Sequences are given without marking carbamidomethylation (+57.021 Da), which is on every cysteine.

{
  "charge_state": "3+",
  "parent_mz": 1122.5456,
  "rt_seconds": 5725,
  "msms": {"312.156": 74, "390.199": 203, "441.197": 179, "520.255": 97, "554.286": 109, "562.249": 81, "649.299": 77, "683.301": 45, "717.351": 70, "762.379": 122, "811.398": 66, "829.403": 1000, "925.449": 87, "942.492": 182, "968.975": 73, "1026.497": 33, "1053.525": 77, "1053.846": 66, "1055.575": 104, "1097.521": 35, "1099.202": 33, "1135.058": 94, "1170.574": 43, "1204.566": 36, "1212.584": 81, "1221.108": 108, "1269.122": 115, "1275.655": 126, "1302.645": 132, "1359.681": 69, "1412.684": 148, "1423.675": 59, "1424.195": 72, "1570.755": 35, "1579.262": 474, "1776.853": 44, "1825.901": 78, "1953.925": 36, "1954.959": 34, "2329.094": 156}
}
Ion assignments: 390.20 [y4], 562.25 [y6 +GD], 829.40 [y9 +PGL], 942.49 [y10 +I], 1055.58 [y11 +I], 1275.66 [y13 +GY], 1825.90 [y18], 1135.06 [y22++], 1170.57 [y23++ +A], 1221.11 [y24++ +T], 1302.65 [y25++ +Y], 1423.68 [y27++ +EL], 1579.26 [y30++ +PDV], 520.26 [b5], 649.30 [b6 +E], 762.38 [b7 +L], 925.45 [b8 +Y], 1026.50 [b9 +T], 1097.52 [b10 +A], 1412.68 [b13 +SID], 1953.93 [b18], 1212.58 [b22++], 1269.12 [b23++ +I], 811.40 [y9-H2O], 968.98 [y19-NH3++], 1570.76 [y30-NH3++], 312.16 [int. PDV], 441.20 [int. PDVE], 554.29 [int. PDVEL], 717.35 [int. PDVELY]
Plausible peptides:
1. AHPDVELYTASIDQGLNEHGYIIPGLGDAGDK [very high]
Modified residues: none; Elemental formula: C148H225N39O51; Monoisotopic mass: 3364.6212 Da; Precursor mass error: -1.8 ppm; Species: Escherichia coli

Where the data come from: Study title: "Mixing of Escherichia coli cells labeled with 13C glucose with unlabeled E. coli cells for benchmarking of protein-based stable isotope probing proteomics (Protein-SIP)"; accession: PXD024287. Organism(s): Escherichia coli. Benchmark for protein-based stable isotope probing (Protein-SIP) algorithms. Escherichia coli was grown to near-complete labeling on M9 glucose in which 1% or 10% of the glucose was single-carbon (13C2) or fully labeled (13C1-6) 13C glucose, in triplicate cultures. Labeled cells were then mixed with unlabeled cells at fixed ratios (50% to 99% unlabeled) to test quantification of partial labeling. Experimental condition: strain: K-12; material: cell pellet; medium: M9 minimal medium with glucose. The peptides come from proteins digested with trypsin. Acquisition details: instrument Q Exactive Plus, fragmentation HCD.